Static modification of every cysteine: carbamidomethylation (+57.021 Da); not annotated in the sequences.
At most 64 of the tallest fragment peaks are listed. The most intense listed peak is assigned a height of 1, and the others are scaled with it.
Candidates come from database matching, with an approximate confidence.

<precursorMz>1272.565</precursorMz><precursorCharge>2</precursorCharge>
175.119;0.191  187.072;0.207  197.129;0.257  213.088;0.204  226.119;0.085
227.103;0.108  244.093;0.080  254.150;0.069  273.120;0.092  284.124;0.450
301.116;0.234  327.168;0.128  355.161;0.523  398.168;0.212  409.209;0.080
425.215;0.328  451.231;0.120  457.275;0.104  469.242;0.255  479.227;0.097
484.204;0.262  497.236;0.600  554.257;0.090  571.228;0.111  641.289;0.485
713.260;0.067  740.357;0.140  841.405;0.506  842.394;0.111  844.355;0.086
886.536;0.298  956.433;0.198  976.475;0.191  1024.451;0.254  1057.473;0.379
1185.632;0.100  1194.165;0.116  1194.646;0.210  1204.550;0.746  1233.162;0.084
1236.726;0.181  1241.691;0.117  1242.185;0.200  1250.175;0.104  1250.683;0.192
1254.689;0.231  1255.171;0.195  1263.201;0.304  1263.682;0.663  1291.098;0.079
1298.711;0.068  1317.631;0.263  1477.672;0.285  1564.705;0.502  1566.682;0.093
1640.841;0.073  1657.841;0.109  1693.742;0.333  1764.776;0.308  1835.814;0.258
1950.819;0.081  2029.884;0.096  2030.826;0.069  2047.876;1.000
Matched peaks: 175.119 [y1], 425.215 [y3], 554.257 [y4], 641.289 [y5], 740.357 [y6], 841.405 [y7], 956.433 [y8], 1057.473 [y9], 1204.550 [y10], 1317.631 [y11], 1477.672 [y12], 1564.705 [y13], 1693.742 [y14], 1764.776 [y15], 1835.814 [y16], 1024.451 [y18^2], 301.116 [b4], 398.168 [b5], 497.236 [b6], 2029.884 [y18-H2O], 479.227 [b6-H2O], 273.120 [a4], 469.242 [a6], 187.072 [int. GE], 197.129 [int. PV], 213.088 [int. PD], 227.103 [int. EP], 244.093 [int. GGE], 284.124 [int. GEP], 355.161 [int. PDAA], 409.209 [int. PVPD], 484.204 [int. PDAAE]
Shortlist:
1. GGGEPVPDAAESCIFTDTVSESYR (very high)
Modifications: only the fixed ones | Molecular formula: C107H162N28O42S | Theoretical neutral mass: 2543.1122 Da | Bonds covered: 18 of 23 | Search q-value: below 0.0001 | Source protein: ABC transporter substrate-binding protein (OGH68_06925, A0ABY6I2M3) | Precursor neutral mass: 2543.115 Da

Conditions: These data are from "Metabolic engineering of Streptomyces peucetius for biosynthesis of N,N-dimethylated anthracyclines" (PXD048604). Sampled organism(s): Streptomyces peucetius subsp. caesius. Proteolysis: trypsin. MS instrument: Q Exactive HF | fragmentation: HCD.